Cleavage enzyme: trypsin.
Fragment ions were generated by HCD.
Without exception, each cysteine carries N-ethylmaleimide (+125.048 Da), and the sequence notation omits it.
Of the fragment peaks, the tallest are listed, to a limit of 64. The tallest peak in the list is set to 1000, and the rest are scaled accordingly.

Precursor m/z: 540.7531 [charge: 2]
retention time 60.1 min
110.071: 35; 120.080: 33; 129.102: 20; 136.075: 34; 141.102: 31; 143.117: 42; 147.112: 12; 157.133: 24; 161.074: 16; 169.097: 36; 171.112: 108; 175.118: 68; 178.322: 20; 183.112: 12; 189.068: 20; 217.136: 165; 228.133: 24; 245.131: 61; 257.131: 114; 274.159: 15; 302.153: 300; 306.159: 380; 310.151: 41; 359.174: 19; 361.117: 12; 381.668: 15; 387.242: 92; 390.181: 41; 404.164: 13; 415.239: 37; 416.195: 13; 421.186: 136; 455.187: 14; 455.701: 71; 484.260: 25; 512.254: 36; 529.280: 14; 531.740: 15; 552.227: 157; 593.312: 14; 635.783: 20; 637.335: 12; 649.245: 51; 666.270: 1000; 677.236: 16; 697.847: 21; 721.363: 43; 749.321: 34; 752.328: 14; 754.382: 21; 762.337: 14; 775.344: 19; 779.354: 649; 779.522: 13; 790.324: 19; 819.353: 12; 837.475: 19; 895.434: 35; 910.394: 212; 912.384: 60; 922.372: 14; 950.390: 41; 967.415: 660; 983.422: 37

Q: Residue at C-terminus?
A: The residue is arginine (R).

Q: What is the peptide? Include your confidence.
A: LGMINMDMR
Posterior probability: 99%
Other candidates: none

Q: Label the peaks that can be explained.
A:
- a2, 143.12
- int. GM-28, 161.07
- b2, 171.11
- y1, 175.12
- int. GM, 189.07
- int. MI-28, 217.14
- int. IN, 228.13
- int. MI, 245.13
- a3, 274.16
- b3, 302.15
- y2, 306.16
- int. MIN, 359.17
- int. NMD, 361.12
- y6-17^2, 381.67
- a4, 387.24
- y6^2, 390.18
- y3-17, 404.16
- b4, 415.24
- int. GMIN, 416.20
- y3, 421.19
- y7^2, 455.70
- b5-17, 512.25
- b5, 529.28
- y4, 552.23
- y5-17, 649.25
- y5, 666.27
- b7, 775.34
- y6, 779.35
- y7, 910.39
- y8-17, 950.39
- y8, 967.42

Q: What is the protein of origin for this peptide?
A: RHTO0S28e00738g1_1 (RHTO0S_28e00738g, A0A061BJI6, Rhodotorula toruloides), residues 218 to 226; number of other genes with the same peptide: 1.

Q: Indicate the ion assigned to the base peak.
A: The identity of the m/z 666.270 peak is y5: the last 5 residues (NMDMR), charge 1+.

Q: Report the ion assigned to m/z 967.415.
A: The signal at m/z 967.415 is annotated y8: the last 8 residues (GMINMDMR), charge 1+.

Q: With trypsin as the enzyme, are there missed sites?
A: None present.